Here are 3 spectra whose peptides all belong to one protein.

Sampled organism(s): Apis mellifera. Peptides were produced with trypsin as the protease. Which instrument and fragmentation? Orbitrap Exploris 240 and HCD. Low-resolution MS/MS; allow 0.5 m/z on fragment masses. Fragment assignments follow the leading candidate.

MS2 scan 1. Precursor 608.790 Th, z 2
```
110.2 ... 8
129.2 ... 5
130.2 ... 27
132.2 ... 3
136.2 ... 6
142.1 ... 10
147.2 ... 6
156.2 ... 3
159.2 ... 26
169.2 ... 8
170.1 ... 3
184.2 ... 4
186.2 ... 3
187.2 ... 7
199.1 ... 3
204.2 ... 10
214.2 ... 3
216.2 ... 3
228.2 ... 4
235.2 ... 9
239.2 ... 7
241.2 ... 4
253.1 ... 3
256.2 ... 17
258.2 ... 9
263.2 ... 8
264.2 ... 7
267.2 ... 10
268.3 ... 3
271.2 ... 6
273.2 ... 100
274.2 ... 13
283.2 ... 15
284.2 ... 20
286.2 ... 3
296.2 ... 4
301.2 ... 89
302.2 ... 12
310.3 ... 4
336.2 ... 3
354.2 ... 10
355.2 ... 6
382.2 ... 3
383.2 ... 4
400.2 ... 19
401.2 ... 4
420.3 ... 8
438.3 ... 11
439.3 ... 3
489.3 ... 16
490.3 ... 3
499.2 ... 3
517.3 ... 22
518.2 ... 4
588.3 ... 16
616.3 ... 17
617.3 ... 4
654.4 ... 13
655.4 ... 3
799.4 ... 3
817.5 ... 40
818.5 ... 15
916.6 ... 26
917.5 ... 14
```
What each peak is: y1 +K 147.2, y2 +G 204.2, y4 +HP 438.3, y6 +SE 654.4, y7 +Y 817.5, y8 +V 916.6, b3 +NWV 400.2, y1-H2O 129.2, y1-NH3 130.2, y2-H2O 186.2, y2-NH3 187.2, y4-H2O 420.3, y7-H2O 799.4, b2-H2O 283.2, b2-NH3 284.2, b3-H2O 382.2, b3-NH3 383.2, a2 273.2, y3 or b2 301.2, immonium H 110.2, immonium Y 136.2, immonium W 159.2, b3 isotope 401.2, y4 isotope 439.3, y6 isotope 655.4, y7 isotope 818.5, y8 isotope 917.5
Putative peptide: NWVYSEHPGK (confidence 99%)

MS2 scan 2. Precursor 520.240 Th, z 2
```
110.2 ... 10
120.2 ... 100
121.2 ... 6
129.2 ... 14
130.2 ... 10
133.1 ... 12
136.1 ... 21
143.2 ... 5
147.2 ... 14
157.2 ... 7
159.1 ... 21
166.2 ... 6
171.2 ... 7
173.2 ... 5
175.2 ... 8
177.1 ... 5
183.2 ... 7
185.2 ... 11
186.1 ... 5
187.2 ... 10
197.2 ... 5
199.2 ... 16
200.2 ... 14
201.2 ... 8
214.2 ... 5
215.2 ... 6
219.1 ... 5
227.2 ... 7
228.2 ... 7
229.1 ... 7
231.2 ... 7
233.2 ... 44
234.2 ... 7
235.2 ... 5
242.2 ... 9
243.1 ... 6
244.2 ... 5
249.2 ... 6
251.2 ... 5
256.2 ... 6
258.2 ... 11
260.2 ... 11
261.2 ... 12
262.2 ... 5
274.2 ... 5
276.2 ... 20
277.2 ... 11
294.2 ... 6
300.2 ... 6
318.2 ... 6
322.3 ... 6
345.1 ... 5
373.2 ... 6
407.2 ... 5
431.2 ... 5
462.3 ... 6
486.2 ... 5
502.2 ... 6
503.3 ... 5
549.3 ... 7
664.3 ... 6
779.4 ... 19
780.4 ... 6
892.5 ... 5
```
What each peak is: y1 +K 147.2, y2 +E 276.2, y3 +W 462.3, y4 +S 549.3, y5 +D 664.3, y6 +D 779.4, y7 +L 892.5, b2 +FL 261.2, y1-H2O 129.2, y2-H2O 258.2, a2 233.2, immonium W 159.1, y6 isotope 780.4
Putative peptide: FLDDSWEK (confidence 99%)

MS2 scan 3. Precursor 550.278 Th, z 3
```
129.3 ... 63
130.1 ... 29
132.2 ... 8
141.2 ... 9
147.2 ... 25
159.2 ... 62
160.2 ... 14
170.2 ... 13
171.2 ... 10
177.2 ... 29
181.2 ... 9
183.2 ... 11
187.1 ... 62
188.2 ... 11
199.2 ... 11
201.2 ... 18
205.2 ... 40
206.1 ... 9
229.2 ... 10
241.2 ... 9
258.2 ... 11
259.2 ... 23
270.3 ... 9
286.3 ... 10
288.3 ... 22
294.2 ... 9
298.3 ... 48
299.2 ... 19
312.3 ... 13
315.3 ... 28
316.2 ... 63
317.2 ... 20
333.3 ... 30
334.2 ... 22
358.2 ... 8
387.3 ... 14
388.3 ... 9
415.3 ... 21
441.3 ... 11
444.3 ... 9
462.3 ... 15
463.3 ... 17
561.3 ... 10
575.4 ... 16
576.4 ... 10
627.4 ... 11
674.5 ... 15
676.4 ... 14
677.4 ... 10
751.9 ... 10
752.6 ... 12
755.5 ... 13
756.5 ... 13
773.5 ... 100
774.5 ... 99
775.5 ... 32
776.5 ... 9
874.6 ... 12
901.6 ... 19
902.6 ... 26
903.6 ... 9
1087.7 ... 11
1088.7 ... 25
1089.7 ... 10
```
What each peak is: y1 +K 147.2, y3 +GE 333.3, y4 +E 462.3, y5 +L 575.4, y5^2+ 288.3, y6 +T 676.4, y7 +P 773.5, y7^2+ 387.3, y8 +K 901.6, y9 +W 1087.7, b2 +FG 205.2, b4 +EE 463.3, y1-H2O 129.3, y2-H2O 258.2, y2-NH3 259.2, y3-H2O 315.3, y4-H2O 444.3, y7-H2O 755.5, y7-NH3 756.5, a2 177.2, b3-H2O or y3-NH3 316.2, immonium W 159.2
Putative peptide: FGEEVWKPTLEGEK (confidence 99%)

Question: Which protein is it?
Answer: Calreticulin (409165, A0A7M7GLV6).

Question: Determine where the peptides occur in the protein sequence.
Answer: FLDDSWEK (26-33), NWVYSEHPGK (34-43), FGEEVWKPTLEGEK (341-354).

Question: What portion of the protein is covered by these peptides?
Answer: Coverage = 32/403 residues = 8%.